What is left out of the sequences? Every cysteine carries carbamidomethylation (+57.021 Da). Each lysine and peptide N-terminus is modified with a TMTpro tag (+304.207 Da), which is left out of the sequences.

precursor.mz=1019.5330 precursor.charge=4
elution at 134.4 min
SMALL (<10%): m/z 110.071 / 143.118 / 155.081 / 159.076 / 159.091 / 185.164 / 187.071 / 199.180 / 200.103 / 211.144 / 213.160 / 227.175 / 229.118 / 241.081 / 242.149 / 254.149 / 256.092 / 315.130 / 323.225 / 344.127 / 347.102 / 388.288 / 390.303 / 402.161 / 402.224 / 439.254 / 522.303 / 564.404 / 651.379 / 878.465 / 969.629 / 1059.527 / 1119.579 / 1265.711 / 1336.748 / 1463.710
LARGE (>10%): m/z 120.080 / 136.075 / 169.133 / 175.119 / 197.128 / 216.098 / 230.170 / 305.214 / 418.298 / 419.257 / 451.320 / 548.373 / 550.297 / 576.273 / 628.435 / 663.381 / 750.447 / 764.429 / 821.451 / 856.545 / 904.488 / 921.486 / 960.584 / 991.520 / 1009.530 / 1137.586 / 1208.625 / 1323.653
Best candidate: NMITGTSQADCAVLIVAAGVGEFEAGISKN(+0.98)GQTR [moderate, 75%] or other [very weak, 25%]
Observed mass: 4074.103 Da
Assigned peaks:
175.119,y1
576.273,y5
1265.711,y9
1336.748,y10
419.257,b1
550.297,b2
663.381,b3
764.429,b4
821.451,b5
1009.530,b7
1137.586,b8
1208.625,b9
1323.653,b10
904.488,b6-H2O
991.520,b7-H2O
1119.579,b8-H2O
522.303,a2
159.076,internal TG
185.164,internal VL-CO
187.071,internal AD
199.180,internal LI-CO
200.103,internal QA
213.160,internal VL
216.098,internal SQ
227.175,internal LI
242.149,internal VAA
315.130,internal QAD
347.102,internal ADC
402.161,internal SQAD
120.080,immonium F
305.214,tag ion

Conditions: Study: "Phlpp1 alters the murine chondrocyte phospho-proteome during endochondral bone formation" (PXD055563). The sample was obtained from Mus musculus. Experimental condition: material: chondrocytes; extract: total protein (unenriched); fraction: 07. Enzymatic digestion was performed using trypsin. The mass spectrometer used for acquisition was Orbitrap Fusion Lumos.